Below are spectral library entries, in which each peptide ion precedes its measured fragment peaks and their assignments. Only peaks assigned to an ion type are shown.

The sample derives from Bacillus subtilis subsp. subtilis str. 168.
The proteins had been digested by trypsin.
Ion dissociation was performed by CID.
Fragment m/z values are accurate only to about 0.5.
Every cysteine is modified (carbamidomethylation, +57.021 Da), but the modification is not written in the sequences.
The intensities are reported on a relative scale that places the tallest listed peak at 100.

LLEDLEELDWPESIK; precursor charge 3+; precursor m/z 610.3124
227.1 6 b2
347.3 5 y3
380.3 23 y6(2+)
421.8 3 b7(2+)
437.8 6 y7(2+)
494.3 15 y8(2+)
573.4 100 y5
574.3 12 y5 isotope
584.2 26 b5
585.3 3 b5 isotope
629.0 11 b10(2+)
713.5 29 b6
714.6 3 b6 isotope
759.5 57 y6
760.5 9 y6 isotope
793.1 12 y13-18(2+)
802.0 16 y13(2+)
832.9 11 b14-18(2+)
842.4 65 b7
843.5 9 b7 isotope
874.5 59 y7
875.5 10 y7 isotope
955.6 12 b8
956.7 4 b8 isotope
987.6 8 y8
1070.6 35 b9
1071.7 8 b9 isotope
1256.6 10 b10
Chance of being right: 0.99

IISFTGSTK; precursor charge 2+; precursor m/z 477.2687
199.1 17 a2
227.1 15 b2
314.2 1 b3
468.2 27 prec-18(2+)
493.4 2 y5
640.4 4 y6
727.4 100 y7
840.6 2 y8
Chance of being right: 0.99

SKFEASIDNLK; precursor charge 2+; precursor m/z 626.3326
198.1 3 b2-18
216.2 11 b2
363.2 8 b3
374.2 9 y3
474.2 6 b4-18
489.4 9 y4
492.4 9 b4
545.4 4 b5-18
563.4 9 b5
617.1 73 prec-18(2+)
689.4 28 y6
760.5 36 y7
763.5 8 b7
871.6 3 y8-18
878.5 14 b8
879.6 10 b8 isotope
889.5 41 y8
890.5 5 y8 isotope
992.5 3 b9
1036.6 100 y9
1037.7 9 y9 isotope
1105.5 11 b10
Chance of being right: 0.99

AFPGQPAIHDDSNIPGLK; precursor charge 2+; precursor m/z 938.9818
414.3 12 y4
415.3 1 y4 isotope
501.3 2 b5
689.1 7 y13(2+)
728.4 3 y7
782.3 3 b8
830.2 100 y16(2+)
843.3 3 y8
930.2 3 prec-18(2+)
958.6 3 y9
1095.7 12 y10
1096.6 7 y10 isotope
1149.7 3 b11
1208.8 3 y11
1209.6 2 y11 isotope
1376.9 25 y13
1377.8 11 y13 isotope
1463.8 12 b14
1464.8 9 b14 isotope
Chance of being right: 0.99